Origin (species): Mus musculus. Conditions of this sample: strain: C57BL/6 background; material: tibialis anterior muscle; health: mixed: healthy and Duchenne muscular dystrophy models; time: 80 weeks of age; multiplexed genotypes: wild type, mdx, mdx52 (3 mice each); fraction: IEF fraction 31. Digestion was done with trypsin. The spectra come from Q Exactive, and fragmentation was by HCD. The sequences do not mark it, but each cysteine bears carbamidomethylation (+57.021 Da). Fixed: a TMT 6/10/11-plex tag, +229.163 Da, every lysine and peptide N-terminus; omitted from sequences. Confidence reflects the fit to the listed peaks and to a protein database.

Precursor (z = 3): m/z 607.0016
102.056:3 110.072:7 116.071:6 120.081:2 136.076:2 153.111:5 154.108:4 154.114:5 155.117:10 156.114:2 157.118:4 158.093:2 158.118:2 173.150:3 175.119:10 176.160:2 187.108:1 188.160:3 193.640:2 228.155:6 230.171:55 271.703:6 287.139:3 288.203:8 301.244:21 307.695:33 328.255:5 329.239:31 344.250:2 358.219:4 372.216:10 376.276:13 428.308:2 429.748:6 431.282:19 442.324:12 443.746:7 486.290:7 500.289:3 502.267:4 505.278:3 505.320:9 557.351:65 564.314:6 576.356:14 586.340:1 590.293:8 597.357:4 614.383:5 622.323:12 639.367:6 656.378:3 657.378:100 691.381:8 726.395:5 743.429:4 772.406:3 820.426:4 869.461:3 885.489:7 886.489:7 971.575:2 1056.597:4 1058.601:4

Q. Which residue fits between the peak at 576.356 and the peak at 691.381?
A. The step is 115.025; aspartate (D) has residue mass 115.027 and matches it.

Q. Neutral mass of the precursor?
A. 1817.983 Da, which is the difference m/z − 1.00728 multiplied by 3.

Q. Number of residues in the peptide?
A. Its length is 11 residues.

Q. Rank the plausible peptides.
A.
- RLDEE[Methyl]LEDAEK [probable, 90%]

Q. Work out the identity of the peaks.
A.
m/z 376.276: y1
m/z 505.320: y2
m/z 576.356: y3
m/z 691.381: y4
m/z 820.426: y5
m/z 193.640: b1²⁺
m/z 614.383: b3
m/z 307.695: b3²⁺
m/z 743.429: b4
m/z 372.216: b4²⁺
m/z 886.489: b5
m/z 443.746: b5²⁺
m/z 500.289: b6²⁺
m/z 622.323: b8²⁺
m/z 597.357: b3-NH3
m/z 726.395: b4-NH3
m/z 869.461: b5-NH3
m/z 102.056: imm E
m/z 230.171: tag ion

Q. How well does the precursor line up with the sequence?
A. The deviation from the calculated m/z of 606.9998 is +2.9 ppm.

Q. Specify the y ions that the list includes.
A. y1, y2, y3, y4 and y5.

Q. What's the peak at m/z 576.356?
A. The peak at m/z 576.356 is y3: the last 3 residues (AEK), charge 1+.

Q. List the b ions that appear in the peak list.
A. b1, b3, b4, b5, b6 and b8.